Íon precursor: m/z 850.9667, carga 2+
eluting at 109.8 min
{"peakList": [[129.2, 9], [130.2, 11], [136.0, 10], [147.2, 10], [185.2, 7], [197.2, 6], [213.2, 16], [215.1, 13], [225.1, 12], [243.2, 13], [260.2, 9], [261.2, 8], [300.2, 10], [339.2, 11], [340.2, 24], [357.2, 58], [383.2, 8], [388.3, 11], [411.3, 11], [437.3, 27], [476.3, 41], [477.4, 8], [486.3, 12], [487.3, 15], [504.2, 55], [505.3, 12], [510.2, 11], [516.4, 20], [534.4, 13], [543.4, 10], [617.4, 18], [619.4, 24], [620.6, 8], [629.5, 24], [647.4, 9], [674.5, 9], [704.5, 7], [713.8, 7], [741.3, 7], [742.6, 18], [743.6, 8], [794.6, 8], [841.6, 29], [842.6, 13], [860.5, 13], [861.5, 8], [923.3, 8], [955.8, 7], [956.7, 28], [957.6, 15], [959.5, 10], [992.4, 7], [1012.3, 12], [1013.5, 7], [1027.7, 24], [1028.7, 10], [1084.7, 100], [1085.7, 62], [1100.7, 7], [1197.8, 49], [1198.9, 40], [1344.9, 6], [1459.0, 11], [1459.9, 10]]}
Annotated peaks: 1084.7 y10; 1085.7 y10+i; 357.2 b4; 504.2 b5; 1197.8 y11; 476.3 a5; 1198.9 y11+i; 841.6 y7; 956.7 y8; 340.2 b4-NH3; 629.5 y5; 1027.7 y9; 516.4 y4; 617.4 b6; 742.6 y6; 487.3 b5-NH3; 957.6 y8+i; 215.1 a2; 243.2 b2; 842.6 y7+i; 860.5 b9; 486.3 b5-H2O; 505.3 b5+i; 225.1 b2-H2O; 130.2 y1-NH3; 339.2 b4-H2O; 388.3 y3; 1459.0 y14; 300.2 b3; 1028.7 y9+i; 1459.9 y14+i; 959.5 b10; 147.2 y1; 260.2 y2; 129.2 y1-H2O; 674.5 b7; 861.5 b9+i; 743.6 y6+i; 794.6 y15^2; 1344.9 y12
Top hit: [Acetyl]-AEGGFLGADVILQQLK, likely
Measured neutral mass: 1699.919 Da

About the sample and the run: The origin of the sample is Arabidopsis thaliana. Conditions of this sample: material: seedlings; time: 10 days old. Protease for the digest: trypsin. Measured on Orbitrap Fusion. MS2 resolution: low (0.5 m/z tolerance).